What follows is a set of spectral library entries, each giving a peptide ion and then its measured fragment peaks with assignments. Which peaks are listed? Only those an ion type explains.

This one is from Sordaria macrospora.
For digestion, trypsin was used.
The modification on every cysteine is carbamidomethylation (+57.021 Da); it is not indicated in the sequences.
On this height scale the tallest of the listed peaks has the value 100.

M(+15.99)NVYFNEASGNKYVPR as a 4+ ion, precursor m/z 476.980
136.076 = 48.6 (imm Y)
141.066 = 11.8 (int(AS-H2O))
159.076 = 14.1 (int(AS))
175.119 = 36.2 (y1)
226.081 = 5.2 (int(NE-H2O))
244.093 = 4.8 (int(NE))
255.145 = 11.2 (y2-NH3)
262.086 = 49.5 (b2)
262.117 = 7.2 (int(FN))
272.171 = 60.4 (y2)
297.155 = 10.4 (b3-CH4SO)
333.157 = 7.5 (a3)
344.127 = 4.9 (b3-NH3)
361.153 = 94.8 (b3)
371.242 = 35.0 (y3)
417.235 = 5.4 (y7²⁺)
452.234 = 14.7 (y8-NH3²⁺)
524.216 = 33.3 (b4)
534.305 = 84.0 (y4)
551.782 = 11.2 (y10-H2O²⁺)
560.792 = 16.0 (y10²⁺)
609.298 = 11.1 (y11-NH3²⁺)
662.398 = 23.2 (y5)
776.438 = 4.9 (y6)
816.423 = 10.8 (y7-NH3)
833.451 = 13.0 (y7)
920.483 = 100.0 (y8)
991.521 = 5.5 (y9)
Conf.: firm, 99%

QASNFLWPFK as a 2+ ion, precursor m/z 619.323
86.097 = 8.3 (imm L/I)
101.071 = 7.0 (a1)
120.081 = 6.4 (imm F)
129.102 = 7.6 (y1-H2O)
130.086 = 7.1 (y1-NH3)
147.113 = 19.3 (y1)
159.091 = 9.9 (imm W)
172.108 = 14.3 (a2)
182.092 = 8.5 (b2-H2O)
183.077 = 6.7 (b2-NH3)
200.102 = 9.5 (b2)
202.083 = 7.3 (int(SN))
217.133 = 12.4 (int(PF-CO))
245.128 = 12.8 (int(PF))
269.124 = 1.7 (b3-H2O)
270.109 = 3.1 (b3-NH3)
276.171 = 2.0 (y2-H2O)
294.181 = 15.6 (y2)
349.151 = 7.7 (int(SNF))
373.221 = 4.2 (y3-H2O)
375.202 = 1.6 (int(NFL))
383.168 = 1.8 (b4-H2O)
384.151 = 9.3 (b4-NH3)
391.234 = 100.0 (y3)
431.208 = 2.8 (int(WPF))
462.233 = 3.8 (int(SNFL))
530.236 = 9.4 (b5-H2O)
531.219 = 37.5 (b5-NH3)
559.301 = 1.9 (y4-H2O)
560.285 = 4.1 (y4-NH3)
577.313 = 35.1 (y4)
610.317 = 21.0 (p-H2O²⁺)
643.320 = 22.8 (b6-H2O)
644.306 = 2.0 (b6-NH3)
690.401 = 14.2 (y5)
829.401 = 18.5 (b7-H2O)
830.386 = 4.1 (b7-NH3)
837.467 = 13.2 (y6)
951.501 = 4.2 (y7)
1038.536 = 15.6 (y8)
1073.523 = 1.7 (b9-H2O)
1109.571 = 2.0 (y9)
Conf.: firm, 99%

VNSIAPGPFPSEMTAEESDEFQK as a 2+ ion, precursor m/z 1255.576
214.118 = 12.2 (b2)
258.145 = 4.7 (y2-NH3)
283.139 = 23.3 (b3-H2O)
297.155 = 9.2 (int(NSI-H2O))
301.150 = 24.2 (b3)
315.166 = 13.8 (int(NSI))
386.200 = 19.6 (int(NSIA))
396.224 = 14.4 (b4-H2O)
399.204 = 20.6 (int(PGPF))
422.238 = 14.4 (y3)
467.259 = 6.8 (b5-H2O)
551.279 = 4.6 (y4)
753.334 = 15.7 (y6)
1004.927 = 5.8 (y18-NH3²⁺)
1011.434 = 9.0 (y8)
1013.440 = 28.5 (y18²⁺)
1048.940 = 10.3 (y19²⁺)
1082.455 = 8.4 (y9)
1183.496 = 9.7 (y10)
1314.521 = 11.3 (y11)
1443.564 = 4.9 (y12)
1627.673 = 90.0 (y14)
1871.768 = 18.3 (y16)
1928.811 = 21.2 (y17)
2007.832 = 10.8 (y18-H2O)
2025.860 = 100.0 (y18)
Conf.: firm, 99%